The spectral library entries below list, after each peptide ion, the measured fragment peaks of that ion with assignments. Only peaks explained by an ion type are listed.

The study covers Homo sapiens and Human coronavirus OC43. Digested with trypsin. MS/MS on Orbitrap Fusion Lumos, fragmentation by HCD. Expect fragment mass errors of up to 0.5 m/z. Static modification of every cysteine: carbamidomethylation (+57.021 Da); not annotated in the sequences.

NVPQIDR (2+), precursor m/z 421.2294
x=175.23 y=16 = y(1)
x=186.18 y=64 = a(2)
x=214.20 y=8 = b(2)
x=272.20 y=2 = y(2)-H2O
x=283.20 y=5 = a(3)
x=290.18 y=2 = y(2)
x=311.25 y=7 = b(3)
x=314.88 y=46 = y(5)^2
x=403.27 y=11 = y(3)
x=404.31 y=3 = y(3) M+1
x=531.25 y=15 = y(4)
x=532.23 y=3 = y(4) M+1
x=628.49 y=100 = y(5)
Match confidence: 0.98

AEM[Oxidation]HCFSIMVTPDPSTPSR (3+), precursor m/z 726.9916
x=274.12 y=27 = y(5)^2
x=323.00 y=28 = y(6)^2 or b(5)^2
x=428.88 y=30 = y(8)^2
x=479.38 y=25 = y(9)^2
x=644.33 y=100 = y(6)
x=645.36 y=44 = y(6) M+1
x=651.28 y=87 = y(12)^2
x=662.52 y=22 = b(11)^2
x=710.69 y=35 = b(12)^2
x=856.34 y=56 = y(8)
x=992.32 y=34 = b(8)
x=1056.58 y=25 = y(10)
x=1123.37 y=24 = b(9)
Match confidence: 0.90
Lower-ranked matches: AEMHCFSIM[Oxidation]VTPDPSTPSR (confidence 0.05)

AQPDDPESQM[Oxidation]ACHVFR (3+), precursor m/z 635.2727
x=175.09 y=14 = y(1)
x=183.10 y=41 = b(2)-NH3
x=200.07 y=45 = b(2)
x=322.20 y=15 = y(2)
x=421.21 y=14 = y(3)
x=558.14 y=15 = y(4) or b(10)^2
x=569.04 y=57 = y(14)^3
x=576.14 y=18 = y(9)^2
x=640.87 y=14 = y(10)^2
x=689.30 y=88 = y(11)^2
x=718.16 y=14 = y(5)
x=747.02 y=36 = y(12)^2
x=772.28 y=9 = y(6)-NH3
x=789.29 y=17 = y(6)
x=790.38 y=9 = y(6) M+1
x=804.55 y=24 = y(13)^2
x=853.11 y=100 = y(14)^2
x=936.43 y=9 = y(7)
x=1151.63 y=17 = y(9)
x=1377.59 y=12 = y(11)
Match confidence: 0.99

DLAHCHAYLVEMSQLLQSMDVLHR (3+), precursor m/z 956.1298
x=175.17 y=21 = y(1)
x=312.28 y=21 = y(2)
x=484.81 y=58 = b(8)^2
x=524.26 y=39 = y(4)
x=541.50 y=85 = b(9)^2
x=591.00 y=37 = b(10)^2
x=655.15 y=58 = b(11)^2
x=720.80 y=28 = b(12)^2
x=755.60 y=31 = b(13)-H2O^2
x=764.50 y=29 = b(13)^2
x=770.40 y=30 = y(6)
x=819.49 y=52 = b(14)-H2O^2
x=828.43 y=100 = b(14)^2
x=857.30 y=71 = y(7)
x=858.39 y=34 = y(7) M+1
x=884.80 y=24 = b(15)^2
x=968.49 y=41 = b(8)
x=985.42 y=83 = y(8)
x=1081.38 y=24 = b(9)
x=1098.47 y=61 = y(9)
x=1180.55 y=24 = b(10)
x=1211.59 y=30 = y(10)
Match confidence: 0.99

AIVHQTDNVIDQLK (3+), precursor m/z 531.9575
x=147.08 y=25 = y(1)
x=157.09 y=39 = a(2)
x=185.15 y=23 = b(2)
x=211.15 y=14 = b(4)^2
x=260.19 y=12 = y(2)
x=266.15 y=15 = b(3)-H2O
x=388.30 y=16 = y(3)
x=503.27 y=57 = y(4)
x=504.25 y=20 = y(4) M+1
x=522.99 y=47 = y(9)^2
x=549.26 y=17 = b(5)
x=616.26 y=100 = y(5)
x=617.36 y=33 = y(5) M+1
x=656.04 y=18 = y(11)^2
x=705.25 y=13 = y(12)^2
x=715.39 y=13 = y(6)
x=765.27 y=26 = b(7)
x=879.35 y=53 = b(8)
x=880.38 y=24 = b(8) M+1
x=978.45 y=15 = b(9)
Match confidence: 0.99